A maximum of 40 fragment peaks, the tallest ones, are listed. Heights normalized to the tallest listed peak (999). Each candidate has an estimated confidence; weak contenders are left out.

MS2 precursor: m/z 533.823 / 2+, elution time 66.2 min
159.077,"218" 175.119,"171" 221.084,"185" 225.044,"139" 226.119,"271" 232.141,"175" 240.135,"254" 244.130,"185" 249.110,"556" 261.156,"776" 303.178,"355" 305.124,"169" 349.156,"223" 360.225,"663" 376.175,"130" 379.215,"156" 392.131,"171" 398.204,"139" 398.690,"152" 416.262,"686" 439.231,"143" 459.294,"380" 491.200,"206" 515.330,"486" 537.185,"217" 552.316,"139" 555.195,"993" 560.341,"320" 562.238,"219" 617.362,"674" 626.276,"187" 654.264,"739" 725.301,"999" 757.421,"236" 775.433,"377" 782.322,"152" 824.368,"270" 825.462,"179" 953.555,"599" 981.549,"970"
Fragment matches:
  175.119 y1 +R
  232.141 y2 +G
  303.178 y3 +A
  416.262 y4 +L
  515.330 y5 +V
  825.462 y9
  953.555 y10 +K
  552.316 b6
ID: IKGVGD[Dehydrated]VLAGR
Certainty: high, 85%
Runners-up: none
Molecular formula: C47H83N15O13 | Calculated monoisotopic mass: 1065.6295 Da | Stretches of unproven order: G3-D6

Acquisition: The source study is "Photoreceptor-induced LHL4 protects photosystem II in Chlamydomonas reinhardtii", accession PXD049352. The sample analysed here came from Chlamydomonas reinhardtii. Enzymatic digestion was performed using trypsin. Acquisition instrument: Orbitrap Exploris 480.